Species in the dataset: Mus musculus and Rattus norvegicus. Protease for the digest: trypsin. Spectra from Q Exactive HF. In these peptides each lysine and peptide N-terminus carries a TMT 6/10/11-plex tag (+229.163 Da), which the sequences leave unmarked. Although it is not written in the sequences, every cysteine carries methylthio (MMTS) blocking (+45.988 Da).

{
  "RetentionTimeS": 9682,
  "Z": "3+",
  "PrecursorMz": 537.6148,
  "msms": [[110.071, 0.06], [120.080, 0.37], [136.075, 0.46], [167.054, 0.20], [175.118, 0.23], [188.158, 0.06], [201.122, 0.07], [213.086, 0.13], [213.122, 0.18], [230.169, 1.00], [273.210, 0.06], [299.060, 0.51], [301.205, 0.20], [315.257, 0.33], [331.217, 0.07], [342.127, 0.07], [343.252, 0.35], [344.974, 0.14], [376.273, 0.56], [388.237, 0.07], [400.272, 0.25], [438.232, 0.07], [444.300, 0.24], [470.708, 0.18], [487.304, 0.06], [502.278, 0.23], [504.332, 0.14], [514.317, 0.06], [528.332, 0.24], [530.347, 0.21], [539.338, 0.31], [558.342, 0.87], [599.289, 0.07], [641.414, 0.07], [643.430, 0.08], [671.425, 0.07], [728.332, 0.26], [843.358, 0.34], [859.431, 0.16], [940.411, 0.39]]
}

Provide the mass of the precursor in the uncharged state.
1609.823 Da, obtained as 3 × (m/z − 1.00728).

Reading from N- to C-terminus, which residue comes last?
Arginine, symbol R.

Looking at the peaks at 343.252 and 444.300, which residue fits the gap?
For a gap of 101.048, the match is threonine (T), with residue mass 101.048.

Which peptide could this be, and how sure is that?
ITNIPDEYFNR (confident)

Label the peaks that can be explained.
{"y1 +R": 175.118, "y4 +YFN": 599.289, "y5 +E": 728.332, "y6 +D": 843.358, "y7 +P": 940.411, "y7²⁺": 470.708, "b1 +I": 343.252, "b2 +T": 444.300, "b3 +N": 558.342, "b4 +I": 671.425, "a1": 315.257, "a3": 530.347, "a4": 643.430, "internal-PD": 213.086, "internal-PDE": 342.127, "imm(F)": 120.080, "imm(Y)": 136.075, "cleaved tag": 230.169}

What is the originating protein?
Lumican (Lum, P51886, Rattus norvegicus), residues 217 to 227.

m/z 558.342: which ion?
The peak at m/z 558.342 is assigned to b3, which represents the first 3 residues (ITN), charge 1+.

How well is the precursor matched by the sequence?
The error is -4.8 ppm relative to the theoretical m/z of 537.6174.